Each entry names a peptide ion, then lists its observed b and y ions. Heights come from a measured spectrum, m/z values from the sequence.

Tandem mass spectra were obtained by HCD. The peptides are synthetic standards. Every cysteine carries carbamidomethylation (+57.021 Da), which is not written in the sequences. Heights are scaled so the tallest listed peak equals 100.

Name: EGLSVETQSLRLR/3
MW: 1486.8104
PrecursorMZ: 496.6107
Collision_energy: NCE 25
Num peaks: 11
187.071 4 b2
288.203 3 y2
300.155 1 b3
322.714 1 y5++
386.743 2 y6++
437.267 18 y7++
501.788 100 y8++
551.322 48 y9++
594.838 75 y10++
651.380 8 y11++
679.891 6 y12++

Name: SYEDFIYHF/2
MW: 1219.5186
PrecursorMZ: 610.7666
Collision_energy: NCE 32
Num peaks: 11
166.086 7 y1
251.103 45 b2
303.145 100 y2
380.145 5 b3
466.208 51 y3
495.172 6 b4
579.293 16 y4
726.361 20 y5
841.388 31 y6
970.430 54 y7
1133.494 2 y8

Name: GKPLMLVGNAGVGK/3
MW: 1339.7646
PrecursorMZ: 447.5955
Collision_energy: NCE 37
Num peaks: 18
147.113 28 y1
186.124 49 b2
204.134 94 y2
216.134 1 y5++
283.176 4 b3
303.203 27 y3
351.201 2 y8++
360.224 60 y4
396.261 16 b4
431.261 53 y5
527.301 38 b5
545.304 16 y6
602.326 100 y7
640.385 24 b6
642.379 2 y13++
701.394 26 y8
814.478 4 y9
945.519 1 y10

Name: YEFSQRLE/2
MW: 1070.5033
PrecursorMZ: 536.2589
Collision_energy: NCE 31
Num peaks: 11
148.060 3 y1
261.145 1 y2
293.113 31 b2
390.206 2 y6++
417.246 5 y3
440.182 2 b3
545.304 10 y4
632.336 38 y5
779.405 100 y6
811.373 2 b6
908.447 24 y7

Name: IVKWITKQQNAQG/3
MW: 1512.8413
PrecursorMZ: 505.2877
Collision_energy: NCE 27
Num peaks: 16
204.098 35 y2
213.160 57 b2
275.135 5 y3
320.713 4 b5++
341.255 12 b3
371.237 6 b6++
494.265 21 y9++
527.334 29 b4
563.343 33 b9++
620.364 93 b10++
640.418 37 b5
651.352 14 y11++
655.883 100 b11++
719.912 11 b12++
741.466 10 b6
773.390 8 y7

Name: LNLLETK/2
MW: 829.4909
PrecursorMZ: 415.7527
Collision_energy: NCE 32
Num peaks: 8
147.113 28 y1
228.134 92 b2
248.160 100 y2
341.218 22 b3
377.203 39 y3
490.287 55 y4
603.371 66 y5
717.414 63 y6

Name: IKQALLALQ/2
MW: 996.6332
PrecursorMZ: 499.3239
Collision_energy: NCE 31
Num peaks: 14
147.076 100 y1
242.186 5 b2
260.160 36 y2
331.198 7 y3
334.229 1 b6++
369.747 1 b7++
370.245 5 b3
441.282 9 b4
444.282 5 y4
554.366 15 b5
667.450 14 b6
738.487 38 b7
851.571 12 b8
884.556 3 y8

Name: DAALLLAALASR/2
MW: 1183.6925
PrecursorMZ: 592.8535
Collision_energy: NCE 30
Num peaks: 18
175.119 2 y1
187.071 31 b2
258.108 93 b3
262.151 11 y2
333.188 17 y3
371.193 58 b4
446.272 15 y4
484.277 29 b5
517.309 39 y5
588.346 77 y6
597.361 6 b6
668.398 7 b7
701.430 100 y7
739.435 5 b8
814.515 77 y8
852.519 3 b9
927.599 20 y9
998.636 3 y10

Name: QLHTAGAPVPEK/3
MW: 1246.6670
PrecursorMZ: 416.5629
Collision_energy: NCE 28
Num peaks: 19
147.113 9 y1
187.108 3 y3++
276.155 6 y2
285.168 33 y5++
304.661 3 b6++
340.180 3 b7++
373.208 100 y3
379.209 4 b3
388.706 3 b8++
472.277 9 y4
480.257 2 b4
551.294 3 b5
569.329 28 y5
608.315 11 b6
640.366 1 y6
679.352 19 b7
697.388 8 y7
768.425 2 y8
869.473 2 y9